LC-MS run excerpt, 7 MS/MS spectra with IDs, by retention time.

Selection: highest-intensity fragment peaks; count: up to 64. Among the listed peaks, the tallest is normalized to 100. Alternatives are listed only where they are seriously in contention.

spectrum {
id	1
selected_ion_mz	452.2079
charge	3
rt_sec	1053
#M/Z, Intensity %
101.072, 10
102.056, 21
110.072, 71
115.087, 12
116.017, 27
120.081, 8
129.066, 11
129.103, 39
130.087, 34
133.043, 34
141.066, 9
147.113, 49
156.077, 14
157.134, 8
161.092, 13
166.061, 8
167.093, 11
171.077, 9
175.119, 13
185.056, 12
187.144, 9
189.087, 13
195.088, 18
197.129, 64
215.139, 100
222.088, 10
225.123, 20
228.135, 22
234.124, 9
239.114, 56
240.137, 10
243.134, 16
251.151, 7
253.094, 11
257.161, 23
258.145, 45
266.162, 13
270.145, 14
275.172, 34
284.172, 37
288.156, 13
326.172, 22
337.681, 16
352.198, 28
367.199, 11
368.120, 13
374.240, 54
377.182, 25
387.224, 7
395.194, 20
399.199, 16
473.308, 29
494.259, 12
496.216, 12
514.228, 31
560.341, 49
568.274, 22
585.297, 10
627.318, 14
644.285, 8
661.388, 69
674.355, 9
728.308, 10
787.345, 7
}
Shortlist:
* THLTDC[Carbamidomethyl]LDDHK - firm, 99%
PTMs: carbamidomethylation on C6
Calculated mass: 1353.5983 Da
Precursor mass error: +2.6 ppm
Residues whose order the peaks leave open: T1-H2, T4-D5
Identified fragments:
mz,ion
110.07,H immonium
129.10,y1-18
130.09,y1-17
133.04,C(cam) immonium
147.11,y1
239.11,b2
266.16,y2-18
284.17,y2
352.20,b3
368.12,int. DDH
399.20,y3
496.22,y4-18
514.23,y4
568.27,b5
728.31,b6
787.35,y6

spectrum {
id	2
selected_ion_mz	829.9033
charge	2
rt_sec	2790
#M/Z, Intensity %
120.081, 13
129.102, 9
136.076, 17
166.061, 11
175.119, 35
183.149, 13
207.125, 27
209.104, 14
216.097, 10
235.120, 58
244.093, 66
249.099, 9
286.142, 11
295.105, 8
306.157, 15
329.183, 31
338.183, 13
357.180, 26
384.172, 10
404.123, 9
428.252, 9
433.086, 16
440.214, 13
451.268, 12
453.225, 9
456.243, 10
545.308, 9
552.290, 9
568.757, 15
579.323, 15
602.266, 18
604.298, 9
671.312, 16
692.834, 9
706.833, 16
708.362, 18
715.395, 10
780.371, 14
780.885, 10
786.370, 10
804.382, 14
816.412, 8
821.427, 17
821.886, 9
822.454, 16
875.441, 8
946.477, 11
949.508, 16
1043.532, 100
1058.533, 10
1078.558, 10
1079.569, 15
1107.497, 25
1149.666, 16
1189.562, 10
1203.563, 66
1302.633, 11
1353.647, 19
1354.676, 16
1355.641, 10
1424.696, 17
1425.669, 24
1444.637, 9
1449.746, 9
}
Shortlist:
* AGDLVC[Carbamidomethyl]PAC[Carbamidomethyl]GLVVGDR - firm, 99%
PTMs: carbamidomethylation on C6 and carbamidomethylation on C9
Calculated mass: 1657.7916 Da
Precursor mass error: +0.3 ppm
Residues whose order the peaks leave open: A1-D3, C9-L11, V12-D15
Identified fragments:
mz,ion
175.12,y1
216.10,a3
244.09,b3
286.14,int. GDL
329.18,a4
357.18,b4
428.25,a5
456.24,b5
545.31,y5
708.36,y13^2
875.44,y8
946.48,y9
1043.53,y10
1203.56,y11
1302.63,y12

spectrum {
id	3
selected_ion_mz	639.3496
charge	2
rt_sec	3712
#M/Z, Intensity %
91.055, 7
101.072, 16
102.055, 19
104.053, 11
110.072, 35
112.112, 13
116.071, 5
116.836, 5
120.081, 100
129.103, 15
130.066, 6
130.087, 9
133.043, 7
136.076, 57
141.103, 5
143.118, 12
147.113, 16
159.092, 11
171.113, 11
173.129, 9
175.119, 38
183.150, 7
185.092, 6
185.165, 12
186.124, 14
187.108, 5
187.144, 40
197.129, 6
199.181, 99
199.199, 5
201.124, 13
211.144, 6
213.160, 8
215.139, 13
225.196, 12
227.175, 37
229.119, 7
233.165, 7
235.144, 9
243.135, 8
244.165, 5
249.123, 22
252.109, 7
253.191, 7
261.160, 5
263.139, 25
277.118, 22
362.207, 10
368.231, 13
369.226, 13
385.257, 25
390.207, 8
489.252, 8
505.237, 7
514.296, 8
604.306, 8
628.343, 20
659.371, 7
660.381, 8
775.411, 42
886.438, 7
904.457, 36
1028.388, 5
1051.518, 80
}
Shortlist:
* LIFEFNEPLR - firm, 99%
PTMs: none
Calculated mass: 1276.6816 Da
Precursor mass error: +2.4 ppm
Residues whose order the peaks leave open: P8-L9
Identified fragments:
mz,ion
102.06,E immonium
120.08,F immonium
175.12,y1
183.15,int. PL-28
199.18,a2
211.14,int. PL
227.18,b2
233.17,int. IF-28
249.12,int. FE-28
261.16,int. IF
277.12,int. FE
368.23,y3-17
385.26,y3
514.30,y4
628.34,y5
775.41,y6
886.44,y7-18
904.46,y7
1051.52,y8

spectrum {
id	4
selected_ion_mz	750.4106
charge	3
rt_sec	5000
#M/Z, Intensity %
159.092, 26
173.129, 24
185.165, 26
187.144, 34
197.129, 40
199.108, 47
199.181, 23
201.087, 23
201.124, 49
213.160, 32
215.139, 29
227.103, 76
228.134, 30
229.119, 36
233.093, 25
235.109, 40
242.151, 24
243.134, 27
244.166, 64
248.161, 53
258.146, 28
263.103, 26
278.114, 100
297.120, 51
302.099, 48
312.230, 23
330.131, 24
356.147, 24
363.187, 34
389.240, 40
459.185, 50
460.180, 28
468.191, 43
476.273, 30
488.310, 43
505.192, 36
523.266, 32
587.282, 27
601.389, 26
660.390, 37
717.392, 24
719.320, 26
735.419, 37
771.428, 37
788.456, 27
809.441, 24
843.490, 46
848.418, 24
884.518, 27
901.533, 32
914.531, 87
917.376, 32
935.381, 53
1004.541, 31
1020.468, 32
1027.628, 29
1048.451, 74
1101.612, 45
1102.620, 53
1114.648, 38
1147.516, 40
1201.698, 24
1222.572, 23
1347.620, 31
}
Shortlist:
* YNIGGVLSETTSLANQIVLEK - good, 90%
PTMs: none
Calculated mass: 2248.1951 Da
Precursor mass error: +6.6 ppm
Residues whose order the peaks leave open: Y1-N2, I3-L7, S8-T11, N15-Q16, L19-K21
Identified fragments:
mz,ion
228.13,int. IGG
258.15,y2-18
278.11,b2
389.24,y3
488.31,y4
587.28,b6-17
601.39,y5
717.39,b7
843.49,y7
914.53,y8
1027.63,y9
1114.65,y10
1222.57,b12
Apparently also in the isolation window: MREEC[Carbamidomethyl]QTLVAELQALLDTK (3+, m/z 750.05): y2 248.16, y3 363.19, y4 476.27, y6 660.39, y7 788.46, y8 901.53, b8 1048.45, y10 1101.61, b9 1147.52

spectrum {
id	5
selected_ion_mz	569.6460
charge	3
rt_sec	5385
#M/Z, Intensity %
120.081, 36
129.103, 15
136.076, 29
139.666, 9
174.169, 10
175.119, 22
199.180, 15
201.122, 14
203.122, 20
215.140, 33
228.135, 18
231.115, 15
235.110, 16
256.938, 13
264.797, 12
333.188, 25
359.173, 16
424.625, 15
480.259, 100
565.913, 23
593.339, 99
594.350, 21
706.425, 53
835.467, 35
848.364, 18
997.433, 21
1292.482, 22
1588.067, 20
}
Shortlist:
* MVQTLDALELLFSAR - firm, 99%
PTMs: none
Calculated mass: 1705.9073 Da
Precursor mass error: +5.2 ppm
Residues whose order the peaks leave open: M1-V2, T4-L8, S13-A14
Identified fragments:
mz,ion
120.08,F immonium
175.12,y1
203.12,a2
215.14,int. TL
228.14,int. VQ
231.12,b2
235.11,int. FS
333.19,y3
359.17,b3
480.26,y4
593.34,y5
706.43,y6
835.47,y7

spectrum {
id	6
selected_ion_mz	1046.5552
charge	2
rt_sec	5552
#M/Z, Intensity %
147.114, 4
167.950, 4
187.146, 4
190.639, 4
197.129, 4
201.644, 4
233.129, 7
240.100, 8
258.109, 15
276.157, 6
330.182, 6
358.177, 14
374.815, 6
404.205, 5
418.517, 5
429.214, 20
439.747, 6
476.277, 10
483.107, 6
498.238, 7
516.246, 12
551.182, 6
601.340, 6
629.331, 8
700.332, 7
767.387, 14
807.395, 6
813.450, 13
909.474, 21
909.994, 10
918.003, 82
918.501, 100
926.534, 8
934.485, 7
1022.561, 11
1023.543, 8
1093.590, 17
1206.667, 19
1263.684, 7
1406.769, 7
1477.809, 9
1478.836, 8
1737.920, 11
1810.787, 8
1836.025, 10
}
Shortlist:
* EQPPYASILALAASGFSLEK - firm, 99%
PTMs: none
Calculated mass: 2091.0888 Da
Precursor mass error: +3.4 ppm
Residues whose order the peaks leave open: E1-Q2, P4-Y5, S7-I8, S14-F16, S17-L18
Identified fragments:
mz,ion
147.11,y1
240.10,b2-18
258.11,b2
276.16,y2
358.18,int. PPY
429.21,int. PPYA
476.28,y4
516.25,int. PPYAS
629.33,int. PPYASI
767.39,y7
909.47,y9
918.00,y18^2
918.50,y18^2 M+1
1022.56,y10
1093.59,y11
1206.67,y12
1406.77,y14
1477.81,y15
1737.92,y17

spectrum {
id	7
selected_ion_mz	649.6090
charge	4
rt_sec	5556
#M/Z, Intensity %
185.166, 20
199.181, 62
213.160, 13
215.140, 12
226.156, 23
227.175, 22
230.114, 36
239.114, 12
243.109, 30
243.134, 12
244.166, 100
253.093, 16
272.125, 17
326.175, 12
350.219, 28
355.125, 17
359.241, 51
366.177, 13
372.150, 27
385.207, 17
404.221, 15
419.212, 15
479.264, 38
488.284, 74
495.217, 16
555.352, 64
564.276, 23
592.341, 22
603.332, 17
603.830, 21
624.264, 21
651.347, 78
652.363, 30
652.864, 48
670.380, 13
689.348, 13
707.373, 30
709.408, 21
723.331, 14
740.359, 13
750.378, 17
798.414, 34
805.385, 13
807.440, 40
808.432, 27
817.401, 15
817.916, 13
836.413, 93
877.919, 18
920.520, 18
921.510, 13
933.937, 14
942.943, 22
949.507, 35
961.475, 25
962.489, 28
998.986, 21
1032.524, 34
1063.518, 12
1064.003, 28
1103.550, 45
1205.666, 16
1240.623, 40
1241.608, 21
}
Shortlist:
* LVHEIDELTQIVGDIIHDPTLPK - firm, 99%
PTMs: none
Calculated mass: 2594.3956 Da
Precursor mass error: +4.4 ppm
Residues whose order the peaks leave open: L1-V2, T9-Q10, G13-I15, P19-L21, P22-K23
Identified fragments:
mz,ion
185.17,a2
213.16,b2
215.14,int. LT
226.16,y2-18
230.11,int. TQ
243.13,int. EI
244.17,y2
253.09,int. HD
272.13,int. VGD
350.22,b3
366.18,int. VHE
385.21,int. IVGD
404.22,y7^2
479.26,b4
495.22,int. HEID
555.35,y5
592.34,b5
603.33,y11^2
603.83,y11^2 M+1
652.36,y6-18
652.86,y12^2
670.38,y6
707.37,b6
709.41,y13^2
807.44,y7
836.41,b7
920.52,y8
921.51,a8
949.51,b8
1032.52,b9-18
1205.67,y11
Apparently also in the isolation window: LLNQELEFETHHAAYFYEAIR (4+, m/z 649.32): b2 227.18, y3 359.24, y4 488.28, y5 651.35, y6 798.41, y7 961.48, y9 1103.55

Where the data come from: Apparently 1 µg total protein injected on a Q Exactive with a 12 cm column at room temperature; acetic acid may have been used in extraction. Proteins were proteolysed with trypsin. Fragmentation was carried out by HCD.